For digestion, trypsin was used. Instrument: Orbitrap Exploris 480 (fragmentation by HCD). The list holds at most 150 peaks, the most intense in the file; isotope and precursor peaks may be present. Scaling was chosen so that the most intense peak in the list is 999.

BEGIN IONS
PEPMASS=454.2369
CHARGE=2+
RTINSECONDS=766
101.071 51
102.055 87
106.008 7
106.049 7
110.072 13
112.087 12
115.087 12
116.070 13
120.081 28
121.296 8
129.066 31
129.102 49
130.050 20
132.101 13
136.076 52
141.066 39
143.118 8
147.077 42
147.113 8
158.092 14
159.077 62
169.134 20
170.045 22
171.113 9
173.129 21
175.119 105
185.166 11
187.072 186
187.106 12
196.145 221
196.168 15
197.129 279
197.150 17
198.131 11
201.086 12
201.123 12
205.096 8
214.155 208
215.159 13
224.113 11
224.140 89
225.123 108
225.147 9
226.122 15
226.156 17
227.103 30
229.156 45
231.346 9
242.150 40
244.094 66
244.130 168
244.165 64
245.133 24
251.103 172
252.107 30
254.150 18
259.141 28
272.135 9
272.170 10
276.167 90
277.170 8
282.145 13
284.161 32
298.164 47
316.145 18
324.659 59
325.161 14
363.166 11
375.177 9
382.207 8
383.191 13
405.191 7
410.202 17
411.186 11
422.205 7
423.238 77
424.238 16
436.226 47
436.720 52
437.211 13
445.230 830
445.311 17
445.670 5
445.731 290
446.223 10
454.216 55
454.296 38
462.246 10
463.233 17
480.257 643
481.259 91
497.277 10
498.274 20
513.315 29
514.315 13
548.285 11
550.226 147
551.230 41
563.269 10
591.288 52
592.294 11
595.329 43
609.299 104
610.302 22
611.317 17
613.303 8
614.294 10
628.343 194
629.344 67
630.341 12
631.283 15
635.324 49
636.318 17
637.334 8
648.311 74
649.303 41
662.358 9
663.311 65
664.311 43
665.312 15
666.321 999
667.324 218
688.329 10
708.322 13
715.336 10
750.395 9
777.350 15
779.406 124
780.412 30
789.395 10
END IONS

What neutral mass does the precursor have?
906.459 Da; that is (m/z − 1.00728) times 2.

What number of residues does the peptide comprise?
8 residues long.

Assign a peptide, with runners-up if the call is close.
* QLGEGFTR	99%

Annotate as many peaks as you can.
m/z 101.07: a1
m/z 102.06: Imm-E
m/z 112.09: Imm-R-NH3
m/z 120.08: Imm-F
m/z 143.12: LG-CO internal
m/z 158.09: y1-NH3
m/z 159.08: GE-CO internal
m/z 171.11: LG internal
m/z 175.12: y1
m/z 187.07: GE internal
m/z 205.10: GF internal
m/z 214.16: a2
m/z 215.16: a2 isotope
m/z 224.14: b2-H2O
m/z 225.12: b2-NH3
m/z 242.15: b2
m/z 244.09: GEG internal
m/z 259.14: y2-NH3
m/z 276.17: y2
m/z 277.17: y2 isotope
m/z 282.15: b3-NH3
m/z 324.66: y6-H2O++
m/z 325.16: y6-H2O++ isotope
m/z 410.20: b4-H2O
m/z 411.19: b4-NH3
m/z 423.24: y3
m/z 424.24: y3 isotope
m/z 445.23: precursor-H2O++
m/z 445.73: precursor-H2O++ isotope
m/z 462.25: y4-H2O
m/z 463.23: y4-NH3
m/z 480.26: y4
m/z 481.26: y4 isotope
m/z 591.29: y5-H2O
m/z 592.29: y5-H2O isotope
m/z 609.30: y5
m/z 610.30: y5 isotope
m/z 614.29: b6-H2O
m/z 648.31: y6-H2O
m/z 666.32: y6
m/z 667.32: y6 isotope
m/z 715.34: b7-H2O
m/z 779.41: y7
m/z 780.41: y7 isotope

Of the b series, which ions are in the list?
b2.

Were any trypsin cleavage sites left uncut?
No, none.